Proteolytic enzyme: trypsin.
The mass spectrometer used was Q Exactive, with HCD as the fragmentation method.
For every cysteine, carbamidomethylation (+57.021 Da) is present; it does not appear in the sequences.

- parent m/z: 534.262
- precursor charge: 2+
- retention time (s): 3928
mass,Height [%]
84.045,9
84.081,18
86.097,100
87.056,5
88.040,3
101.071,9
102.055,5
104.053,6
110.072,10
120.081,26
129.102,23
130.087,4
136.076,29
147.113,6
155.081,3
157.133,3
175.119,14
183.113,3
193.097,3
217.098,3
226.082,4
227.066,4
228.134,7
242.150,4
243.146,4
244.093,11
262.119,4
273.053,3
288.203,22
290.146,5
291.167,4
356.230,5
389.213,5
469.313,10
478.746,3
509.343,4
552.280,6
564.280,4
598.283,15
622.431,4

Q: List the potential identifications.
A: {"FNELCLSGK": 0.99}

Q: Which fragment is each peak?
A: 84.045 = E-H2O immonium, 84.081 = K-NH3 immonium, 86.097 = L/I immonium, 87.056 = N immonium, 102.055 = E immonium, 120.081 = F immonium, 129.102 = y(1)-H2O, 130.087 = y(1)-NH3, 147.113 = y(1), 262.119 = b(2), 291.167 = y(3), 564.280 = y(5)

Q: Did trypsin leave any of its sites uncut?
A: None present.

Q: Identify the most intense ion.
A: The peak at m/z 86.097 belongs to L/I immonium, i.e. the immonium ion of leucine or isoleucine.

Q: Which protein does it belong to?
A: DNA excision repair protein ERCC-6-like (NEMVEDRAFT_v1g110916, A7SAF5), residues 9 to 17 (other genes whose proteins hold it: 1).